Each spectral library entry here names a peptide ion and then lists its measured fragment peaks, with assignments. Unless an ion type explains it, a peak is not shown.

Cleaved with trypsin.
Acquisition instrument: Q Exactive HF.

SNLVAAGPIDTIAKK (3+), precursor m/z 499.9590
143.117   6 (internal VA-CO)
147.112   6 (y1)
171.112   29 (internal VA)
185.164   23 (internal LV-CO)
201.122   65 (internal ID-CO)
202.081   100 (b2)
211.142   13 (internal PI)
213.158   34 (internal LV)
215.138   14 (internal TI)
229.116   13 (internal ID)
315.164   30 (b3)
443.271   22 (y8 2+)
471.781   42 (y9 2+)
507.301   34 (y10 2+)
542.818   34 (y11 2+)
560.375   19 (y5)
675.399   68 (y6)
942.555   6 (y9)
Est. probability: 0.99